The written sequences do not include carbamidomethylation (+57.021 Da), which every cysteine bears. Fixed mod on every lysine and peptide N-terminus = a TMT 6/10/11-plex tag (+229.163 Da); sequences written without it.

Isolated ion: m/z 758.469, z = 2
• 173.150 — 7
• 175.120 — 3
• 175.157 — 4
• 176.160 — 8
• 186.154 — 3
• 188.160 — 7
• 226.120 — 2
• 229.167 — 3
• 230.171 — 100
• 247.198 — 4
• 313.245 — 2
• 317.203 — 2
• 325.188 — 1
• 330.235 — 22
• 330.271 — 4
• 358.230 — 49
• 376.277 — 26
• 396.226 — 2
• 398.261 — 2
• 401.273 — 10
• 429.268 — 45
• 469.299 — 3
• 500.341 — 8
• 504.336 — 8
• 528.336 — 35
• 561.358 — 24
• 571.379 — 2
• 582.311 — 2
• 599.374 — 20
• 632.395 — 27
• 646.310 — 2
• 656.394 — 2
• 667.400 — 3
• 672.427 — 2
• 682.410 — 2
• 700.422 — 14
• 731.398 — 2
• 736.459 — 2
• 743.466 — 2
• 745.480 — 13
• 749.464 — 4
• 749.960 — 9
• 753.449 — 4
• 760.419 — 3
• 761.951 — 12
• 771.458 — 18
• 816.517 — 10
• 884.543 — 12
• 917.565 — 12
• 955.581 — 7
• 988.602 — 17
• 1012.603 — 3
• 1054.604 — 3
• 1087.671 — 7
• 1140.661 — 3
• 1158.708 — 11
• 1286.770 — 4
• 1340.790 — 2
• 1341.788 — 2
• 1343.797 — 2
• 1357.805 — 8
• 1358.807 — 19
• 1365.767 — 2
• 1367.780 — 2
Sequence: QAVATAIAGQK, near certain
Modified residues: only the fixed ones; Molecular formula: C61[13C]8H120N16[15N]2O19; Protein: Membrane-associated 30 kD protein-like (Synpcc7942_0794, Q31Q43); Species: Synechococcus elongatus; Order not fixed by the main ion series: none
Peaks accounted for: y1 376.277; y2 504.336; y3 561.358; y4 632.395; y5 745.480; y6 816.517; y7 917.565; y8 988.602; y9 1087.671; y10 1158.708; b1 358.230; b2 429.268; b3 528.336; b4 599.374; b5 700.422; b6 771.458; b7 884.543; b8 955.581; b9 1012.603; b10 1140.661; b5-H2O 682.410; b6-H2O 753.449; a1 330.235; a2 401.273; a3 500.341; a4 571.379; a5 672.427; a6 743.466; prec-H2O 2+ 749.464; prec-NH3 2+ 749.960; tag ion 230.171

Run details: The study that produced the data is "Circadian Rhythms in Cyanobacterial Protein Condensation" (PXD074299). The biological source of the sample is Synechococcus elongatus PCC 7942 = FACHB-805. Experimental condition: strain: PCC 7942; time: dusk; extract: insoluble pellet fraction. Protein cleavage by trypsin. The peptide ions were fragmented by HCD; the mass spectrometer was Orbitrap Fusion Lumos.